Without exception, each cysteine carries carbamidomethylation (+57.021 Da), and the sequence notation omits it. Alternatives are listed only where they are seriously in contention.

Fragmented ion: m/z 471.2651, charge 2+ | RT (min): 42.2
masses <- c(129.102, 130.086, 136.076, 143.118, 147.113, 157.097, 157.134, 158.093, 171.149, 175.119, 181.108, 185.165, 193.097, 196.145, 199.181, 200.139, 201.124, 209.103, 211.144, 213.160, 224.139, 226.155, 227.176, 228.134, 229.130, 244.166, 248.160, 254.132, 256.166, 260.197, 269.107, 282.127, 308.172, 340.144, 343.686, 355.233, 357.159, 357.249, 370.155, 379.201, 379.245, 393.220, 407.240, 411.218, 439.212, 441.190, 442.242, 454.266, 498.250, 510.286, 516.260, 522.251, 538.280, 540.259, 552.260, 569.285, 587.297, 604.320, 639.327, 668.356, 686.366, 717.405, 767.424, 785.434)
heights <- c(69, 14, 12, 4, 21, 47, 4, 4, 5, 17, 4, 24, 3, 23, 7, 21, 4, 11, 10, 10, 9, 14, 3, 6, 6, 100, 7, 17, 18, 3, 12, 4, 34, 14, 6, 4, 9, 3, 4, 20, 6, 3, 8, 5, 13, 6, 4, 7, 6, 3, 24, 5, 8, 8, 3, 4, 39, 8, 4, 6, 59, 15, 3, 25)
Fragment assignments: 147.113 -> y1 +K, 248.160 -> y2 +T, 379.201 -> y3 +M, 516.260 -> y4 +H, 587.297 -> y5 +A, 686.366 -> y6 +V, 343.686 -> y6²⁺, 785.434 -> y7 +V, 393.220 -> y7²⁺, 157.097 -> b1 +(+43.01)-L, 256.166 -> b2 +V, 355.233 -> b3 +V, 130.086 -> y1-NH3, 498.250 -> y4-H2O, 569.285 -> y5-H2O, 668.356 -> y6-H2O, 767.424 -> y7-H2O, 129.102 -> a1, 181.108 -> internal AH-CO, 209.103 -> internal AH, 269.107 -> internal HM, 308.172 -> internal VAH, 340.144 -> internal AHM, 370.155 -> internal HMT, 407.240 -> internal VVAH, 439.212 -> internal VAHM, 441.190 -> internal AHMT
Best match: (+43.01)-LVVAHMTK, probability 0.99
Mods: carbamylation on the N-terminus
Formula: C41H72N12O11S
Calculated monoisotopic mass: 940.5164 Da
Error: -0.8 ppm
Bonds covered: 7 of 7
Precursor neutral mass: 940.516 Da

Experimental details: Sample: Homo sapiens. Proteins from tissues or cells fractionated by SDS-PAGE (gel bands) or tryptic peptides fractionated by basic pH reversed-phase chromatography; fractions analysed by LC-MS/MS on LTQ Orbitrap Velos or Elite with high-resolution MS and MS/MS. Conditions of this sample: clinical group: histologically normal; time: adult; material: CD4+ T cells; extract: basic reversed-phase peptide fractionation; method: basic reversed-phase fractionation, LTQ Orbitrap Elite; fraction: 22. The protein sample was treated with trypsin for digestion. The method of fragmentation was HCD.